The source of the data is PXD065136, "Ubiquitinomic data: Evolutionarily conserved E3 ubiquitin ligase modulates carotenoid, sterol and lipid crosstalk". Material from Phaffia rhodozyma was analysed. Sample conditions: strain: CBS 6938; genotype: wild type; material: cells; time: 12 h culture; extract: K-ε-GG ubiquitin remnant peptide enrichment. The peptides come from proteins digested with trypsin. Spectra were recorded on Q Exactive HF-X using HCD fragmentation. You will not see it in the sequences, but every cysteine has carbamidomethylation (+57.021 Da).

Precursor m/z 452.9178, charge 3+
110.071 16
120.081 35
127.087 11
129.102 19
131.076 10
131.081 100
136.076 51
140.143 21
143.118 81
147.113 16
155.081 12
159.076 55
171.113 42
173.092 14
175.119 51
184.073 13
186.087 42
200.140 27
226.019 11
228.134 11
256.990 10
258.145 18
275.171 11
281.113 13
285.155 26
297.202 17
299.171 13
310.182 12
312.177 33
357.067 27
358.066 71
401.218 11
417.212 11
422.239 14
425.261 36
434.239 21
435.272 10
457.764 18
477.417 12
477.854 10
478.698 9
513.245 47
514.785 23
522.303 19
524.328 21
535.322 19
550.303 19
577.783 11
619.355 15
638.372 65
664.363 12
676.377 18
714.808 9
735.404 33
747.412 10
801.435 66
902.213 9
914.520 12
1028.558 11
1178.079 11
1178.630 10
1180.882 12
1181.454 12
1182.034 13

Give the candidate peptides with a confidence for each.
{"SAVANLYNVLHR": "confident, 99%"}

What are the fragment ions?
- 131.08: a2
- 801.44: y6
- 638.37: y5
- 159.08: b2
- 136.08: Y immonium
- 175.12: y1
- 425.26: y3
- 312.18: y2
- 285.16: internal VAN
- 514.79: y8²⁺
- 524.33: y4
- 550.30: y9²⁺
- 258.15: b3
- 457.76: y7²⁺
- 110.07: H immonium
- 299.17: internal ANL
- 914.52: y7
- 401.22: y6²⁺
- 1028.56: y8

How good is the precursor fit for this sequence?
The calculated m/z equals 452.9176; accordingly, the error equals +0.4 ppm.

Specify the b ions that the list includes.
b2 and b3.